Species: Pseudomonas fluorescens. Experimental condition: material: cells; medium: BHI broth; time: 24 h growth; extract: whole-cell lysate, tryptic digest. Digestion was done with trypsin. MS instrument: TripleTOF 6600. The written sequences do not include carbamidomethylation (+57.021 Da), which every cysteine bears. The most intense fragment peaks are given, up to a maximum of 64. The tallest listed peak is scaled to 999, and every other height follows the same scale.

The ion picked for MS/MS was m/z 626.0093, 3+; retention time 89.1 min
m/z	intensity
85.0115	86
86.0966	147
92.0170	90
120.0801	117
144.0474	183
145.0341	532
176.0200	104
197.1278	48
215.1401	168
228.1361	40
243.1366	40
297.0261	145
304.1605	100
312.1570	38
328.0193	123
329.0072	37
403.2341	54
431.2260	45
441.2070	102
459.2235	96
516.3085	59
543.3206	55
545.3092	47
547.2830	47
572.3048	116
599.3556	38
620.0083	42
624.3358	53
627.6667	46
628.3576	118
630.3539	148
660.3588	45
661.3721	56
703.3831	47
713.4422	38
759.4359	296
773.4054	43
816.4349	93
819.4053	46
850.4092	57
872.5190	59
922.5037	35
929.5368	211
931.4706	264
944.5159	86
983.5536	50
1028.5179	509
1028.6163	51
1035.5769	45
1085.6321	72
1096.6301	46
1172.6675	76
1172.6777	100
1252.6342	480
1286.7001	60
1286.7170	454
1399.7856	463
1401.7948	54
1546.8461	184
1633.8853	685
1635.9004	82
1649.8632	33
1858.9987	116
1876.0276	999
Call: ELSFLNSGVGIVLKDER - confident
Molecular formula: C83H138N22O27; Cleavages seen: 13 of 16; Precursor neutral mass: 1875.006 Da
Interpreted peaks: 304.1605 y2, 547.2830 y4, 660.3588 y5, 759.4359 y6, 872.5190 y7, 929.5368 y8, 1028.6163 y9, 1085.6321 y10, 543.3206 y10++, 1172.6675 y11, 1286.7001 y12, 1399.7856 y13, 1546.8461 y14, 1633.8853 y15, 243.1366 b2, 312.1570 b3-H2O, 459.2235 b4-H2O, 572.3048 b5-H2O, 215.1401 a2, 620.0083 precursor-H2O+++, 86.0966 immonium L/I, 120.0801 immonium F